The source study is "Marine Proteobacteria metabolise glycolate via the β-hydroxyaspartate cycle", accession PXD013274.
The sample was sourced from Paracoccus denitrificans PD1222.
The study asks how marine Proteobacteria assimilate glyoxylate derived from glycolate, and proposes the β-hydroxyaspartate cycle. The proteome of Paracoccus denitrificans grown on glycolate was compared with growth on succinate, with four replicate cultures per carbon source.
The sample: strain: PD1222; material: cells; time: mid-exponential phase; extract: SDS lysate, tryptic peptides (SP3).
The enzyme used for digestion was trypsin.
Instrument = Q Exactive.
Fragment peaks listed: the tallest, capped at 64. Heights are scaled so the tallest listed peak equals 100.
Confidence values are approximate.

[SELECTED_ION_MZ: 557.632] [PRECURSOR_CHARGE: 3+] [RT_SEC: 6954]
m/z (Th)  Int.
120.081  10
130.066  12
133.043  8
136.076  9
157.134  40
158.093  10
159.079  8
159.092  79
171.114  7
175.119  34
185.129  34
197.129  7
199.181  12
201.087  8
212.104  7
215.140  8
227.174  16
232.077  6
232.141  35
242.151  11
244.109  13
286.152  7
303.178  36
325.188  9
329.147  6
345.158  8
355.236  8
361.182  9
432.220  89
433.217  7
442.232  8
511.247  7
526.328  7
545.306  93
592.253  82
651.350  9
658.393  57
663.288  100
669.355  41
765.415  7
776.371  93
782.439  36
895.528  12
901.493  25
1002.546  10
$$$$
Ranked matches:
- LGAQALDLILAC(cam)AEGR [probable]
Formula: C71H123N21O23S; Monoisotopic mass: 1669.8821 Da; Protein's organism: Paracoccus denitrificans; Observed mass: 1669.874 Da; Order not fixed by the main ion series: L1-G2, A5-D7
Fragment matches: imm. C(cam) at 133.043, y1-NH3 at 158.093, b2 at 171.114, y1 at 175.119, internal-LI-CO at 199.181, internal-AE at 201.087, internal-LI at 227.174, internal-AC(cam) at 232.077, y2 at 232.141, b3 at 242.151, internal-LAC(cam) at 345.158, y3 at 361.182, y4 at 432.220, y5 at 592.253, y12++ at 651.350, y6 at 663.288, b7 at 669.355, b8-NH3 at 765.415, y7 at 776.371, b8 at 782.439, b9 at 895.528, y9 at 1002.546
Apparently also in the isolation window: LAEAGILTGWIIEQR, 3+, precursor 557.31. Ions: b2 at 185.129, y2 at 303.178, b5 at 442.232, y4 at 545.306, y5 at 658.393, y7 at 901.493